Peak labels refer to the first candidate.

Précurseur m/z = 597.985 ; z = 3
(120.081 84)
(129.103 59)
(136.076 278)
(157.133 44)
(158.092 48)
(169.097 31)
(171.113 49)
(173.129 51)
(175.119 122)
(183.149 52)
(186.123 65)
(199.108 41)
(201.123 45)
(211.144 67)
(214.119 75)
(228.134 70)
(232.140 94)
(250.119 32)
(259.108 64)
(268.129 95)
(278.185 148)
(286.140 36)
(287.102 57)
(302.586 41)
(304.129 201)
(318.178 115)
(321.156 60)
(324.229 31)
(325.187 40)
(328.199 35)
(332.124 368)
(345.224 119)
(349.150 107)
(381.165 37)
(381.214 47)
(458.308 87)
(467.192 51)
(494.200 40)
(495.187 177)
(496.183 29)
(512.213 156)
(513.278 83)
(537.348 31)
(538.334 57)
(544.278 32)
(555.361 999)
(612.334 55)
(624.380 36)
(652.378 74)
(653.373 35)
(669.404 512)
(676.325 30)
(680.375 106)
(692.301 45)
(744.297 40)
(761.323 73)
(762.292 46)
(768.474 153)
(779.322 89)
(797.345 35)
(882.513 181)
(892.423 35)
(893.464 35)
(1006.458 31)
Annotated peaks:
mz,ion
555.361,y5+
669.404,y6+
332.124,b2-NH3+
136.076,immonium Y
882.513,y8+
495.187,b3-NH3+
512.213,b3+
768.474,y7+
278.185,y5++
175.119,y1+
345.224,y3+
349.150,b2+
268.129,PTS-H2O internal
232.140,y2+
458.308,y4+
214.119,NV internal
652.378,y6-NH3+
228.134,LN internal
211.144,PL internal
186.123,NV-CO internal
321.156,a2+
538.334,y5-NH3+
612.334,PTSLNV internal
183.149,PL-CO internal
173.129,SL-CO internal
171.113,LG internal
158.092,a1+
201.123,SL internal
692.301,b5-H2O+
199.108,PT internal
325.187,NPL internal
494.200,b3-H2O+
286.140,PTS internal
328.199,y3-NH3+
797.345,b6+
892.423,b7-H2O+
1006.458,b8-H2O+
324.229,PLL internal
Match: [Carbamidomethyl]-QYYPTSLNVNPLLGR (0.70)

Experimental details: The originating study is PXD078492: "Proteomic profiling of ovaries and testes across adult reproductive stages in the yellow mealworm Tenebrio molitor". Origin (species): Tenebrio molitor. The study profiles the proteomes of adult yellow mealworm gonads to follow reproductive ageing. Ovaries and testes were taken from one eclosion cohort at 1, 20 and 50 days after eclosion: newly emerged adults, peak oviposition and post-peak. The digesting enzyme was trypsin. Peptides were fragmented with HCD and the spectra were recorded on Q Exactive HF.